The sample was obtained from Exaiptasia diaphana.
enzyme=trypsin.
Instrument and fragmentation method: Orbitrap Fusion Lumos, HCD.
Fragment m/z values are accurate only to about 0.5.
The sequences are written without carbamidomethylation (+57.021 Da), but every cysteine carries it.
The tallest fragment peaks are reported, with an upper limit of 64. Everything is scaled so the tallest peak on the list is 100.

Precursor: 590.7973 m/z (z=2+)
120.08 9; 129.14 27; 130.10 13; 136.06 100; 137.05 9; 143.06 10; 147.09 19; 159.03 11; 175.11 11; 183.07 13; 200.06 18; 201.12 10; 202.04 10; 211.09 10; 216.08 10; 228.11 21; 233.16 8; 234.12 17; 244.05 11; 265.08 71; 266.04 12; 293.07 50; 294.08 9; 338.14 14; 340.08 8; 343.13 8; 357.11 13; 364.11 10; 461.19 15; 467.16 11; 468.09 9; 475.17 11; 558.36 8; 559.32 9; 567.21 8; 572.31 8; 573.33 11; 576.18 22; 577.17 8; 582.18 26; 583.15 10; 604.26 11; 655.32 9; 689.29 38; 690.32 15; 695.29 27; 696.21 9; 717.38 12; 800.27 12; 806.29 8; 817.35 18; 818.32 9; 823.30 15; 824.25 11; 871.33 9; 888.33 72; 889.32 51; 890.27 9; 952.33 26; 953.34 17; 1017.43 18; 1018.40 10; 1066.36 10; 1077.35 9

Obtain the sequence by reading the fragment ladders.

Since the precursor at m/z 590.7973 has charge 2+, its neutral mass is 1179.580 Da.

y series | from C-terminus | start H2O + H+ (19.018):
y1 147.09: +128.07 = K/Q
y2 234.12: +87.03 = S
y4 461.19: +227.07 = a gap that may be A + R, or K/Q + V, or L/I + N (this step gives no order)
y5 576.18: +114.99 = D
y6 689.29: +113.11 = L/I
y7 817.35: +128.06 = K/Q
y8 888.33: +70.98 = A
y9 1017.43: +129.10 = E
Spacing between the final y ion and MH+: 163.16 = Y

Here is the b series, read from the N-terminus and starting from a proton (1.007):
b2 293.07: +292.06 = a gap that may be E + Y (this step gives no order)
b3 364.11: +71.04 = A

Sequence with mass gaps: YEA(K/Q)LD<gap 227.07>S(K/Q). Read L as L or I.

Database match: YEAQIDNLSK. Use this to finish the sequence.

227.07 Da is NL, whose residues add up to 227.127.
Whole peptide: calculated 1179.577 Da, measured 1179.580.

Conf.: almost certain, 99%
Ion assignments:
| m/z | ion |
|---|---|
| 888.33 | y8 |
| 265.08 | a2 |
| 889.32 | y8+i |
| 293.07 | b2 |
| 689.29 | y6 |
| 576.18 | y5 |
| 147.09 | y1 |
| 1017.43 | y9 |
| 817.35 | y7 |
| 234.12 | y2 |
| 690.32 | y6+i |
| 461.19 | y4 |
| 475.17 | b4-NH3 |
| 1018.40 | y9+i |
| 364.11 | b3 |
| 216.08 | y2-H2O |
| 818.32 | y7+i |
| 871.33 | y8-NH3 |
| 577.17 | y5+i |
| 806.29 | a7 |
| 558.36 | y5-H2O |